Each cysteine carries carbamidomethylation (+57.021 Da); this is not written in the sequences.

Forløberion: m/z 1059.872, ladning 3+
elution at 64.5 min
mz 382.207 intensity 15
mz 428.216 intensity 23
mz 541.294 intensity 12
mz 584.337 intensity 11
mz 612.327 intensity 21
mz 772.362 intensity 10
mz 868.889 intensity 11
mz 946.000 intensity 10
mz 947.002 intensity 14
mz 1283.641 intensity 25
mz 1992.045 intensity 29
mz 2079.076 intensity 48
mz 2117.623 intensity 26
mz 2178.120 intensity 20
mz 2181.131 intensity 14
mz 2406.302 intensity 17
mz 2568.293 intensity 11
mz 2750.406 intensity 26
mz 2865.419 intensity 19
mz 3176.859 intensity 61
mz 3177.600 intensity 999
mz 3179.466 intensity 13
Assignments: 428.216 (b5); 584.337 (a7); 612.327 (b7); 772.362 (b8); 946.000 (y17^2); 1283.641 (y23^2); 1992.045 (y18); 2079.076 (y19); 2178.120 (y20); 2750.406 (y25); 2865.419 (y26); 3177.600 (prec)
Sequence: AGLADAICDLVSTGATLEAN[Deamidated]GLREVEVIYR
Probability correct: 65%
Close rivals: anything else (35%)
Neutral mass: 3176.594 Da

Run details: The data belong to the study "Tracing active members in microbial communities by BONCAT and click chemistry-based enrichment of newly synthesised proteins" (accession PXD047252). Species in the dataset: Saccharomyces cerevisiae and Escherichia coli str. K-12 substr. W3110. The sample: extract: newly synthesised protein eluate (amino acid-blocked streptavidin beads). Protease used: trypsin. Data were collected on Bruker Daltonics timsTOF series.